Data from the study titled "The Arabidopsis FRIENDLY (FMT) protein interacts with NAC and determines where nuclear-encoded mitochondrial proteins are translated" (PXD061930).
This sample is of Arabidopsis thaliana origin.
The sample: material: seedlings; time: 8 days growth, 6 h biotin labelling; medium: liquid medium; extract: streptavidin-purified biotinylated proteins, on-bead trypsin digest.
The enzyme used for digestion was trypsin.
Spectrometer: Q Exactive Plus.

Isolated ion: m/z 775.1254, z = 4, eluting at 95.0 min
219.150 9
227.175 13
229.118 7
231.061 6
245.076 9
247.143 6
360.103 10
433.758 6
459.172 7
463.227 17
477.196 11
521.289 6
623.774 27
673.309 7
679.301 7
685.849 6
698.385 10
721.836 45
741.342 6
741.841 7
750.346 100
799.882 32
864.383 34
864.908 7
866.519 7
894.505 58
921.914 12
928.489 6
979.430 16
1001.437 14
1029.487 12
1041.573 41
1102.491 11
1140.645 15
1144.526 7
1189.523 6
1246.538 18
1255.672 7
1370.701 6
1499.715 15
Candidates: {"LLAERDPVFVDDEVGPVGSTHGQTDSSNR": "almost certain, 99%"}
Modifications: none; Molecular formula: C130H205N39O49; Precursor mass error: -0.8 ppm; Backbone bonds with an ion: 18 of 28; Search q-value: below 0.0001; Species: Arabidopsis thaliana
Fragment ions:
750.346 → y15(2+)
894.505 → b8
721.836 → y14(2+)
1041.573 → b9
864.383 → y8
799.882 → y16(2+)
623.774 → y12(2+)
1246.538 → y12
463.227 → y4
979.430 → y19(2+)
1140.645 → b10
1001.437 → y9
227.175 → b2
921.914 → y18(2+)
1102.491 → y10
477.196 → int FVDD
698.385 → b6
360.103 → int DDE
245.076 → int DE
219.150 → int VF-28
679.301 → y6
459.172 → int VDDE
229.118 → int EV
673.309 → y13(2+)
1255.672 → b11
741.841 → y15-17(2+)
521.289 → b9(2+)
247.143 → int VF
231.061 → int DD
1189.523 → y11
685.849 → b12(2+)
1370.701 → b12
741.342 → y15-18(2+)